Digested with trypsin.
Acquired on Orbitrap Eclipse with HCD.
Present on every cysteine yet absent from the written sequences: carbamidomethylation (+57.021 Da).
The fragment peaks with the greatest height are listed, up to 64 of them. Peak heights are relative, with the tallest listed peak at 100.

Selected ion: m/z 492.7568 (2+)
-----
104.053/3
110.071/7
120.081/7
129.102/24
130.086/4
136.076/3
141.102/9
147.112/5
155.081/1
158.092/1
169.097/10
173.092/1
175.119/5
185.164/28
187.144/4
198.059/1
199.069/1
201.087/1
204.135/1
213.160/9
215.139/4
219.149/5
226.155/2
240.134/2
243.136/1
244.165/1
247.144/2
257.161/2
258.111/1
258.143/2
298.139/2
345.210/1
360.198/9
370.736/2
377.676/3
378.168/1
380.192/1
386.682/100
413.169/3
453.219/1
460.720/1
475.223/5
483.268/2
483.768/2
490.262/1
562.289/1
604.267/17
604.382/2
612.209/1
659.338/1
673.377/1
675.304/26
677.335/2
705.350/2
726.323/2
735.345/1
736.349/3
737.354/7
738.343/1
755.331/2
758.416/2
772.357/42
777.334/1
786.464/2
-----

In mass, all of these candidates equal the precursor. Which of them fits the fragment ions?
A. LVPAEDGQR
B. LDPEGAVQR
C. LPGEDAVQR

Best fit: A

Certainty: firm
Fragment annotation: int PA-CO = 141.102, y1-NH3 = 158.092, int PA = 169.097, int AE-CO = 173.092, y1 = 175.119, a2 = 185.164, int AE = 201.087, b2 = 213.160, int PAE = 298.139, y3 = 360.198, y7-H2O++ = 377.676, y7-NH3++ = 378.168, y7++ = 386.682, int PAED = 413.169, y4 = 475.223, y5 = 604.267, y6 = 675.304, y7-NH3 = 755.331, y7 = 772.357